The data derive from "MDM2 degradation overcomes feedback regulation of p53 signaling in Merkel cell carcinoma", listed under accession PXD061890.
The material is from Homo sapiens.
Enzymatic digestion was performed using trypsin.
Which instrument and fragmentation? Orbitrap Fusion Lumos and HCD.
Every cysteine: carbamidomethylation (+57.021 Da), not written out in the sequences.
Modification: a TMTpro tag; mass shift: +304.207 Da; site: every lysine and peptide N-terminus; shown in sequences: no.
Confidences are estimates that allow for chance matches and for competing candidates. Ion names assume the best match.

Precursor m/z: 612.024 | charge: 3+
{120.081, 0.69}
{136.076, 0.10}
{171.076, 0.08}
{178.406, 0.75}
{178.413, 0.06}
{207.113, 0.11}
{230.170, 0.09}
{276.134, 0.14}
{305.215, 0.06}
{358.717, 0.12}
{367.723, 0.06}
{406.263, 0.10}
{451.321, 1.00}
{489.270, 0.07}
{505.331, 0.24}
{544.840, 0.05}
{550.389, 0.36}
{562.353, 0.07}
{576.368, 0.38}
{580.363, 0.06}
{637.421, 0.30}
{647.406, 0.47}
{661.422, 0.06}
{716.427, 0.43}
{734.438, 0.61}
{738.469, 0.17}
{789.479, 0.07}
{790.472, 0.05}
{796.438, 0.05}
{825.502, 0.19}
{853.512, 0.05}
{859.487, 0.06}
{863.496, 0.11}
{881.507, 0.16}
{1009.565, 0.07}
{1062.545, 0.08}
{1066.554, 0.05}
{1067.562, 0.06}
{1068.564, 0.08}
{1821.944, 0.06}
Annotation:
451.321 → y1+
550.389 → y2+
637.421 → y3+
738.469 → y4+
825.502 → y5+
406.263 → b1+
505.331 → b2+
576.368 → b3+
647.406 → b4+
734.438 → b5+
881.507 → b6+
1009.565 → b7+
716.427 → b5-H2O+
863.496 → b6-H2O+
853.512 → a6+
276.134 → internal FQ
120.081 → F immonium
305.215 → tag ion
Hits:
- TVAASFQSTSVK (0.99)
PTMs: only the fixed ones; Chemical formula: C69[13C]14H138N16[15N]4O25; Matched intensity: 71%; Bonds covered: 11 of 11; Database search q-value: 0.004; From protein: LIM domain and actin-binding protein 1 (LIMA1, Q9UHB6); Position in protein: 592-603; Observed mass: 1833.050 Da; Order not fixed by the main ion series: none